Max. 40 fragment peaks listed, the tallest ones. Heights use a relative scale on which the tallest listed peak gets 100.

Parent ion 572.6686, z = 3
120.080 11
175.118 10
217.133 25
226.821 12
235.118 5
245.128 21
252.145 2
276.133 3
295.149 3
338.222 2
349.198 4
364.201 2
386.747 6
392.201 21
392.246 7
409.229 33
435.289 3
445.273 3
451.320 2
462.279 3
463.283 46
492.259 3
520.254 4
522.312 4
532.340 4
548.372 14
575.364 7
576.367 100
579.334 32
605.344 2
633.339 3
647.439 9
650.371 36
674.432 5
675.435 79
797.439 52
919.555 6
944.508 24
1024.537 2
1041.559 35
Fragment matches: 576.367 = b3, 675.435 = b4, 797.439 = y7, 463.283 = b2, 650.371 = y6, 1041.559 = y9, 409.229 = y3, 579.334 = y5, 217.133 = internal-PF-CO, 944.508 = y8, 245.128 = internal-PF, 392.201 = y3-NH3, 548.372 = a3, 120.080 = F immonium, 175.118 = y1, 647.439 = a4, 392.246 = b1, 919.555 = b6, 235.118 = internal-PH, 522.312 = y4, 520.254 = internal-PFFAG, 633.339 = y6-NH3, 435.289 = a2, 445.273 = b2-H2O, 276.133 = internal-FAG, 295.149 = y2-NH3, 1024.537 = y9-NH3
Assignment: (tmtpro)-SALVPFFAGIPHR [confident]
Measured neutral mass: 1714.984 Da

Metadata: The proteins were cleaved with trypsin. The data come from Orbitrap Fusion Lumos.